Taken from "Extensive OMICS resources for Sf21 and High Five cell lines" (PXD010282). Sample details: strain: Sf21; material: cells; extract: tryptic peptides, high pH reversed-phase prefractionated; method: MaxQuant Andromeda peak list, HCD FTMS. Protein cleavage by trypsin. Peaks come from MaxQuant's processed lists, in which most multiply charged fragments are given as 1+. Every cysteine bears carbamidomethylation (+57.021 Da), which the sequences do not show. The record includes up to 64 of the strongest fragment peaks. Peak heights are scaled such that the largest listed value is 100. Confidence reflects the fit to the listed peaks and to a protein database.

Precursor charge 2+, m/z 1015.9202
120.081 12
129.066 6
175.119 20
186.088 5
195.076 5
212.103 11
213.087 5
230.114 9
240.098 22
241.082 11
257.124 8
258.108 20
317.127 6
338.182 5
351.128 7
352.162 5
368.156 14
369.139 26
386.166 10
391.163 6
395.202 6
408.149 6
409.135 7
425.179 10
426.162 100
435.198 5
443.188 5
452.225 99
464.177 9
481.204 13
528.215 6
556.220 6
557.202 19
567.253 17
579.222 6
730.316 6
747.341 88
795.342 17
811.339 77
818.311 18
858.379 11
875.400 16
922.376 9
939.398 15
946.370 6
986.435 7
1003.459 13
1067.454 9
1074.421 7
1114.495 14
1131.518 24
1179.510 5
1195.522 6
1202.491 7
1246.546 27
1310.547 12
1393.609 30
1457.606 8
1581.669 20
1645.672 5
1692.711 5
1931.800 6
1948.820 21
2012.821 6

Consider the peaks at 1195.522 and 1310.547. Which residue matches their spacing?
The gap comes to 115.025. The residue that fits is aspartate (D), residue mass 115.027.

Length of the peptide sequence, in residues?
Residue count: 17.

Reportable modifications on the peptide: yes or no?
Yes, this peptide carries oxidation on M12.

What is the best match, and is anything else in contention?
QEQGMFDQQQPM[Oxidation]DGGYR (confidence 99%)

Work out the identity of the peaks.
175.119 (y1), 338.182 (y2), 395.202 (y3), 452.225 (y4), 567.253 (y5), 811.339 (y7), 939.398 (y8), 1067.454 (y9), 1195.522 (y10), 1310.547 (y11), 1457.606 (y12), 1645.672 (y14), 258.108 (b2), 386.166 (b3), 443.188 (b4), 435.198 (y4-17), 747.341 (y7-64), 875.400 (y8-64), 922.376 (y8-17), 1003.459 (y9-64), 1131.518 (y10-64), 1246.546 (y11-64), 1393.609 (y12-64), 1581.669 (y14-64), 240.098 (b2-18), 241.082 (b2-17), 368.156 (b3-18), 369.139 (b3-17), 425.179 (b4-18), 426.162 (b4-17), 556.220 (b5-18), 557.202 (b5-17), 818.311 (b7-18), 946.370 (b8-18), 1074.421 (b9-18), 1202.491 (b10-18), 230.114 (a2), 186.088 (int. QG), 257.124 (int. QQ), 317.127 (int. QGM), 391.163 (int. FDQ), 120.081 (imm. F)

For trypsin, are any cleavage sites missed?
No, none.